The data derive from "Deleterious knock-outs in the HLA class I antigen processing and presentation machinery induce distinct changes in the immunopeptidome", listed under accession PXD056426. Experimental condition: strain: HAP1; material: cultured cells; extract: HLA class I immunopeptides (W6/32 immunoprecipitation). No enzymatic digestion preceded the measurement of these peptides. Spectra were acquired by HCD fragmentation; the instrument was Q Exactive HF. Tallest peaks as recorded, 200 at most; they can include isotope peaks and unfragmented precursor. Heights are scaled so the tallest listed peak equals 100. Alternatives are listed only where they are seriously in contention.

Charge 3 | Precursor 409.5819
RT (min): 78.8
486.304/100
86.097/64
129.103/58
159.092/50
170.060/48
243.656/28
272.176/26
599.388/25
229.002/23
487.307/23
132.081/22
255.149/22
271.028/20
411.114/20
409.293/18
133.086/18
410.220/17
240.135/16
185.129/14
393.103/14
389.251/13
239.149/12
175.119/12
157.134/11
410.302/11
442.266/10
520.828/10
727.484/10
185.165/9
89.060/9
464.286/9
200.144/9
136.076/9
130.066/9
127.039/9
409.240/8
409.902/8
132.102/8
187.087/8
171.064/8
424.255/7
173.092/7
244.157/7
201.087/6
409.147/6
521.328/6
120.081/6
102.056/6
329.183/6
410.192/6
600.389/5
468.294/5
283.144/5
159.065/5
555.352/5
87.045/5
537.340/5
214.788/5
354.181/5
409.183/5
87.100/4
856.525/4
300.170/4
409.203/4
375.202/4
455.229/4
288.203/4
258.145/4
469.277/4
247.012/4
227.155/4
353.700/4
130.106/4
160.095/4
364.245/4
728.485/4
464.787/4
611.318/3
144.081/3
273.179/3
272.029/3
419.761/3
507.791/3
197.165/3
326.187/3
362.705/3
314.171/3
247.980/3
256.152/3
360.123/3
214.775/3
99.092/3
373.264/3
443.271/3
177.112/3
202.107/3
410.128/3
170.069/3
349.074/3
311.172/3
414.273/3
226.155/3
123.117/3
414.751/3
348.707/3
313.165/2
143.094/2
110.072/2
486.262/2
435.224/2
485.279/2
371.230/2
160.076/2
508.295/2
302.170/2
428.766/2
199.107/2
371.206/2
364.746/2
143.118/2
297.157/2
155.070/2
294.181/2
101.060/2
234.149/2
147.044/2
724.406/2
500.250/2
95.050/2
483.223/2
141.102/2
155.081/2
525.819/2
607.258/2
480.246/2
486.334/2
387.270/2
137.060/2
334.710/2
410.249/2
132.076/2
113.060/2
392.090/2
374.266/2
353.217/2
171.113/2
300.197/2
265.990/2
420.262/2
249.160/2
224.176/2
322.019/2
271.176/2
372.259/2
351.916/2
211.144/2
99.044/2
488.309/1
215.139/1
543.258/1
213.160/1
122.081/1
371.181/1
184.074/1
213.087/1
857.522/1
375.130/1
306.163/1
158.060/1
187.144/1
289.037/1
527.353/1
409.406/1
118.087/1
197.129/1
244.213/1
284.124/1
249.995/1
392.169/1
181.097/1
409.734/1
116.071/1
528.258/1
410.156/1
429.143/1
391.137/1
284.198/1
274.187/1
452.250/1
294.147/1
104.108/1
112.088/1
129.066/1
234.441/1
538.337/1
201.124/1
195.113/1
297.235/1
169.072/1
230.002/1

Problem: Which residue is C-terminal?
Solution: R, arginine.

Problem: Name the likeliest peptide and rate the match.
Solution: WLAEKLPTLR
P(correct): 99%

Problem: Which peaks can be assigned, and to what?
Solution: 86.097 -> imm L/I, 87.100 -> imm L/I isotope, 102.056 -> imm E, 112.088 -> imm R-NH3, 157.134 -> internal LA-CO, 159.092 -> imm W, 160.095 -> imm W isotope, 171.113 -> internal PT-CO, 173.092 -> internal AE-CO, 175.119 -> y1, 181.097 -> internal PT-H2O, 185.129 -> internal LA, 187.144 -> internal TL-CO, 197.129 -> internal TL-H2O, 199.107 -> internal PT, 201.087 -> internal AE, 211.144 -> internal LP, 215.139 -> internal TL, 240.135 -> internal EK-H2O, 243.656 -> y4^2, 244.157 -> y4^2 isotope, 258.145 -> internal EK, 271.176 -> y2-NH3, 272.176 -> a2, 273.179 -> a2 isotope, 288.203 -> y2, 300.170 -> b2, 300.197 -> y5^2, 306.163 -> b5-NH3^2, 311.172 -> internal AEK-H2O, 314.171 -> internal LAE, 329.183 -> internal AEK, 353.217 -> internal EKL-H2O, 362.705 -> b6-NH3^2, 364.245 -> y6^2, 364.746 -> y6^2 isotope, 371.206 -> b3, 371.230 -> internal EKL, 389.251 -> y3, 419.761 -> y7-H2O^2, 420.262 -> y7-H2O^2 isotope, 428.766 -> y7^2, 442.266 -> internal LAEK, 443.271 -> internal LAEK isotope, 464.286 -> y8^2, 464.787 -> y8^2 isotope, 468.294 -> y4-H2O, 469.277 -> y4-NH3, 486.304 -> y4, 487.307 -> y4 isotope, 488.309 -> y4 2nd isotope, 500.250 -> b4, 520.828 -> y9^2, 521.328 -> y9^2 isotope, 599.388 -> y5, 600.389 -> y5 isotope, 611.318 -> b5-NH3, 724.406 -> b6-NH3, 727.484 -> y6, 728.485 -> y6 isotope, 856.525 -> y7, 857.522 -> y7 isotope

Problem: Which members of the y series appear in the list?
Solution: y1, y2, y3, y4, y5, y6, y7, y8 and y9.

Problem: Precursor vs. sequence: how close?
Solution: theoretical_mz=409.5800; error=+4.5 ppm.